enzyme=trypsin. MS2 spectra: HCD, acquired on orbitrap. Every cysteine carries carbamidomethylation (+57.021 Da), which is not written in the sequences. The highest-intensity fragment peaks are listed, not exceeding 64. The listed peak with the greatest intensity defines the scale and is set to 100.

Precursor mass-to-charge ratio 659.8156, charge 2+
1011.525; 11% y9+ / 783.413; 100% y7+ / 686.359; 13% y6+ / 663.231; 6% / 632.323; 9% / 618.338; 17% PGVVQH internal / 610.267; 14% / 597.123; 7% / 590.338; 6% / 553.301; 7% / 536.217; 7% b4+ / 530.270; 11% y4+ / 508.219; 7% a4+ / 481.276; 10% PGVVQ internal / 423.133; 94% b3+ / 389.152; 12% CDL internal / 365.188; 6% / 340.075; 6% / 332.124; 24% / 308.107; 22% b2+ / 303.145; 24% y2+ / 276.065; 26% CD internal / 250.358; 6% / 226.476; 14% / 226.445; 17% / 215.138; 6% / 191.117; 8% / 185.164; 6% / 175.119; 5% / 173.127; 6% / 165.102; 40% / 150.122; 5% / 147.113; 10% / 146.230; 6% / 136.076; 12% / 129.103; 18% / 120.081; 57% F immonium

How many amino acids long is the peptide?
Residue count: 11.

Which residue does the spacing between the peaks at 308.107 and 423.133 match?
The gap comes to 115.026. The residue that fits is aspartate (D), residue mass 115.027.

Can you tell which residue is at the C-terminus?
Phenylalanine, i.e. F.

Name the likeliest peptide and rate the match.
FCDLPGVVQHF
Confidence: almost certain, 99%

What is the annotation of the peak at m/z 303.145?
Peak at m/z 303.145, assigned y2+: the last 2 residues (HF), charge 1+.